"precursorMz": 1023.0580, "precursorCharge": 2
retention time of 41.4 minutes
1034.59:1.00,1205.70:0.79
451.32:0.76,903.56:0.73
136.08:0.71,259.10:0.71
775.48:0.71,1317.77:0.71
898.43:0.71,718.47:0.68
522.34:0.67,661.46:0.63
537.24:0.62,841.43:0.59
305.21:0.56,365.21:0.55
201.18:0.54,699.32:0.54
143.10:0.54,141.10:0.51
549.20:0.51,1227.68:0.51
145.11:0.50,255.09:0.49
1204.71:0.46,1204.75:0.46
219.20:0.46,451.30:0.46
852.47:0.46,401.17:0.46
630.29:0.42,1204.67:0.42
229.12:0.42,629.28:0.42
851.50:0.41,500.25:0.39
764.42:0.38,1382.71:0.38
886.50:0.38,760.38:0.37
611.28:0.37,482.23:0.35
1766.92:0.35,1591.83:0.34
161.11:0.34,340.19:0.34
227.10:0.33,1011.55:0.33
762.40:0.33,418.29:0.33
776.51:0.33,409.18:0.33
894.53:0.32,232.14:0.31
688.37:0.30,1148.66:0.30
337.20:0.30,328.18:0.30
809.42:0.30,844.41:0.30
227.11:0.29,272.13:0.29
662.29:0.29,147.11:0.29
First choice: VGDEVEVLGLMQGGPLK(itraq8)
Assignment confidence: 99%
Elemental formula: C83[13C]7H153N22[15N]O28S
Monoisotopic mass: 2044.1181 Da
Precursor error: -8.2 ppm
Neutral mass: 2044.101 Da
Fragment annotation: b4 = 401.17 | y1 = 451.32 | b5-H2O = 482.23 | b6 = 629.28 | y3 = 661.46 | y4 = 718.47 | b8 = 841.43 | b9 = 898.43 | y6 = 903.56 | b10 = 1011.55 | y7 = 1034.59 | y9 = 1204.71 | y10 = 1317.77

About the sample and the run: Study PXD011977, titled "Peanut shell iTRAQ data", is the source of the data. The material is from Arachis hypogaea. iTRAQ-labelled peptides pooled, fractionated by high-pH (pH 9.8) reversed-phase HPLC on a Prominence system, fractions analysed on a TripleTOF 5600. Sample conditions: run type: fraction series; material: shell; extract: high-pH reversed-phase peptide fraction; itraq channels: mixed treatment conditions. Digestion was done with trypsin. These spectra were measured on TripleTOF 5600.